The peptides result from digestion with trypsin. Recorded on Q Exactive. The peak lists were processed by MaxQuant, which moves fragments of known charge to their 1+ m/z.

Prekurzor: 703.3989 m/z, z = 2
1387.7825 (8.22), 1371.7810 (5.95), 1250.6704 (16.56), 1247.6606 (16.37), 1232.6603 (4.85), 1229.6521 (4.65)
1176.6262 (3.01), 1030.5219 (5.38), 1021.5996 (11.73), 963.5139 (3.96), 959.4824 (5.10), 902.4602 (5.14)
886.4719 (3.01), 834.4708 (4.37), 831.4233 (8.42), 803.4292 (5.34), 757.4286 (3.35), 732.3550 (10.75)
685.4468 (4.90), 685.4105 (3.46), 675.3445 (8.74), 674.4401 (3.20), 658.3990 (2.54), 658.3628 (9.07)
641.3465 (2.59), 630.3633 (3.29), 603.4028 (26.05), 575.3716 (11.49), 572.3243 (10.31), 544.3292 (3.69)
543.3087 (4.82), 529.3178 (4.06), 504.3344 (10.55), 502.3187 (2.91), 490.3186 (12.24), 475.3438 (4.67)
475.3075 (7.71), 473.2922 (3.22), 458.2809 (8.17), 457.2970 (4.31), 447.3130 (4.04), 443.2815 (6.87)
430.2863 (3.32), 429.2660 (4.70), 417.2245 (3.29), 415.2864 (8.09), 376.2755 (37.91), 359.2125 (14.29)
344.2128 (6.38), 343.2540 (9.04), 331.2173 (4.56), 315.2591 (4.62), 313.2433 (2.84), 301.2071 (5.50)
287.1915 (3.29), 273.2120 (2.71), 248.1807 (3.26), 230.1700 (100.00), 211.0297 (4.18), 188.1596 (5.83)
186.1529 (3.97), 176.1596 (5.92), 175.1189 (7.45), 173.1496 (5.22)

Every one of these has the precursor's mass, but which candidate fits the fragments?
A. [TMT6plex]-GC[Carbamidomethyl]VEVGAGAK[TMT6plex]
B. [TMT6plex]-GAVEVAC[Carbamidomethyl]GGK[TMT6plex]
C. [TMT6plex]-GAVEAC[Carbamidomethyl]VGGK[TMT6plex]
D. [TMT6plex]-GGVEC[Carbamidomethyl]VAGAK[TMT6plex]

D.

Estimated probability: 99%
Marked peaks:
230.1700 → whole tag
287.1915 → b1+
344.2128 → b2+
376.2755 → y1+
415.2864 → a3+
430.2863 → y2-NH3+
443.2815 → b3+
447.3130 → y2+
504.3344 → y3+
544.3292 → a4+
572.3243 → b4+
575.3716 → y4+
674.4401 → y5+
732.3550 → b5+
803.4292 → a6+
831.4233 → b6+
834.4708 → y6+
902.4602 → b7+
959.4824 → b8+
963.5139 → y7+
1030.5219 → b9+